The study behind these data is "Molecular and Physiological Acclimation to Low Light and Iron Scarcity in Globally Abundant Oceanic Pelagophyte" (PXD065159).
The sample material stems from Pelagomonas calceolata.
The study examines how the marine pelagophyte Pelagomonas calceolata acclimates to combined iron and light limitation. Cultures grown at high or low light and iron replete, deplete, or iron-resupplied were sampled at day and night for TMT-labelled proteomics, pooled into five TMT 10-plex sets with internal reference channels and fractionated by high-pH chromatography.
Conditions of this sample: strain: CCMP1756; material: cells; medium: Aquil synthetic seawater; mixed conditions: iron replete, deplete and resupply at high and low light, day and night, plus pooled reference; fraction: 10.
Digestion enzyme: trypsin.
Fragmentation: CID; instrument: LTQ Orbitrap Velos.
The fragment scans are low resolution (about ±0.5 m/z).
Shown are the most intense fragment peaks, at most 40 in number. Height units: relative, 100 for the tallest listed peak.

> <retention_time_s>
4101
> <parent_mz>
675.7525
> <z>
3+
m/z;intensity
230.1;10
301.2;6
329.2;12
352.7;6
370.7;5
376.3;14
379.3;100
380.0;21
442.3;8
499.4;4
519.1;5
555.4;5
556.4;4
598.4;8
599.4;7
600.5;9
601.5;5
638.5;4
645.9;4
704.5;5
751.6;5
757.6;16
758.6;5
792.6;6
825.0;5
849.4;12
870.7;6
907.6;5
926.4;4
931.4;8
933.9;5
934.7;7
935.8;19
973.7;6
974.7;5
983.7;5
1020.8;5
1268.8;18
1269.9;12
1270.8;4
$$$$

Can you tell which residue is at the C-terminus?
Arginine (R).

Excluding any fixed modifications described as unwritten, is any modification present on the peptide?
Yes, list a TMT 6/10/11-plex tag on the N-terminus and a TMT 6/10/11-plex tag on K13.

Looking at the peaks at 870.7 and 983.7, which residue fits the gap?
It works out to 113.0, which fits leucine or isoleucine (L/I) (residue mass 113.1).

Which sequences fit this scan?
1. (+229.16)-VLIDSLLVADPQK(+229.16)R - near certain, 99%

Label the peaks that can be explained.
* 792.6 = y12^2
* 849.4 = y13^2
* 329.2 = b1
* 442.3 = b2
* 555.4 = b3
* 870.7 = b6
* 983.7 = b7
* 301.2 = a1
* 379.3 = y4^2 or b5^2
* 757.6 = y4 or b5
* 1268.8 = y9 or b10

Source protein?
non-specific serine/threonine protein kinase (PECAL_4P06350, A0A8J2SIM8), residues 243 to 256.

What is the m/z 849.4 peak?
The ion y13^2 gives the peak at m/z 849.4; it corresponds to the last 13 residues (LIDSLLVADPQKR), charge 2+.

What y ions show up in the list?
y12 and y13.